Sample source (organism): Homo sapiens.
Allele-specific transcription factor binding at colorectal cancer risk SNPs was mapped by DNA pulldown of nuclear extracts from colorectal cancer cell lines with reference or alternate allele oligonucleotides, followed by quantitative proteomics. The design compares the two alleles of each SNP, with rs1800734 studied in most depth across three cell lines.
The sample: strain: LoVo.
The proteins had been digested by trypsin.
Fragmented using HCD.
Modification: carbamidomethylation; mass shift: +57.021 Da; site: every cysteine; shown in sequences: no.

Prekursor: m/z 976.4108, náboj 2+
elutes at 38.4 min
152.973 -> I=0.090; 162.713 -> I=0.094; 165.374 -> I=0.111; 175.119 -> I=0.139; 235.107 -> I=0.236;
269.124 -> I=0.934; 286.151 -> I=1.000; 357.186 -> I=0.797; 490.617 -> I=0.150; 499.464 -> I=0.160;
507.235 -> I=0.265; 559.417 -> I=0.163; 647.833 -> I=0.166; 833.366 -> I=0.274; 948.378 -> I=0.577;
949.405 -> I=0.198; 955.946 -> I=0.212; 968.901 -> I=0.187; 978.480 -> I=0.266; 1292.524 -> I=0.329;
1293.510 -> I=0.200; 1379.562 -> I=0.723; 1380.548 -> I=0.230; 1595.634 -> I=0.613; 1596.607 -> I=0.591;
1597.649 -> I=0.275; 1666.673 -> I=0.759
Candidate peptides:
- [Carbamyl]-NKASESSEQDYYSNMR: very high, 99%
Elemental formula: C78H118N24O33S
Calculated mass: 1950.8014 Da
Share of listed intensity explained: 66%
Taxon: Homo sapiens
Measured neutral mass: 1950.807 Da
Stretches of unproven order: N1-K2, S4-E5, S7-Q9, S13-M15
Interpreted peaks: y1 = 175.119; b2-NH3 = 269.124; b2 = 286.151; b3 = 357.186; y4 = 507.235; y6 = 833.366; y7 = 948.378; y10 = 1292.524; y11 = 1379.562; y13 = 1595.634; y14 = 1666.673